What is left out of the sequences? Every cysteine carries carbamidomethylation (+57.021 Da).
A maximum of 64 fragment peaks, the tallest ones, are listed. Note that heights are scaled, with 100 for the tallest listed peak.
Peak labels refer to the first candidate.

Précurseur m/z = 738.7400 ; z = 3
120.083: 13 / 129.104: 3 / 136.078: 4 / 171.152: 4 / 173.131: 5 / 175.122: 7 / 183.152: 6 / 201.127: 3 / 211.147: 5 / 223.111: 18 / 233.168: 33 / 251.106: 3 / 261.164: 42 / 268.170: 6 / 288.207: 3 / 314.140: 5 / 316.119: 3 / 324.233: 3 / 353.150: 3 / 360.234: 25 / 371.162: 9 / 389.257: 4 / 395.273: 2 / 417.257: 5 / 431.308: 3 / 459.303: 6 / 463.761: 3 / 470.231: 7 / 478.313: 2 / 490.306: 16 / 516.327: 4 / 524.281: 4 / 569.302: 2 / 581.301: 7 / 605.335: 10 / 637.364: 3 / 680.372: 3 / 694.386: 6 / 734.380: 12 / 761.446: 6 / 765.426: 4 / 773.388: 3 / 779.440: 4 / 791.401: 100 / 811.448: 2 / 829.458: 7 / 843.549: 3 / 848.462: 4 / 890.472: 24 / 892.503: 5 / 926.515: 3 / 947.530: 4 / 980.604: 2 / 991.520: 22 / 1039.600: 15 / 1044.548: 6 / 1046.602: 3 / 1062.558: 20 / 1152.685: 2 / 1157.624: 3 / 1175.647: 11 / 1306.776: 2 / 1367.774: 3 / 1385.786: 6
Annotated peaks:
175.122  y1 +R
288.207  y2 +L
389.257  y3 +T
490.306  y4 +T
605.335  y5 +N[Deamidated]
734.380  y6 +E
791.401  y7 +G
890.472  y8 +V
991.520  y9 +T
1062.558  y10 +A
1175.647  y11 +L
1385.786  y13 +PI
261.164  b2 +FI
360.234  b3 +V
459.303  b4 +V
516.327  b5 +G
829.458  b8 +PTD
926.515  b9 +P
1039.600  b10 +I
1152.685  b11 +L
773.388  y7-H2O
1044.548  y10-H2O
1157.624  y11-H2O
1367.774  y13-H2O
811.448  b8-H2O
233.168  a2
431.308  a4
173.131  internal TV-CO
183.152  internal PI-CO
201.127  internal TV
211.147  internal PI
314.140  internal PTD
324.233  internal PIL
371.162  internal GPTD
395.273  internal PILA
524.281  internal PTDPI
637.364  internal PTDPIL
120.083  imm F
Match: FIVVGPTDPILATVGEN[Deamidated]TTLR
Estimated probability: 0.99
Modifications: deamidation on N17
Molecular formula: C100H164N24O32
Theoretical neutral mass: 2213.1943 Da
Neutral mass: 2213.198 Da
Stretches of unproven order: F1-I2, P6-D8

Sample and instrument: The biological material was derived from Homo sapiens. The fragments were produced by HCD.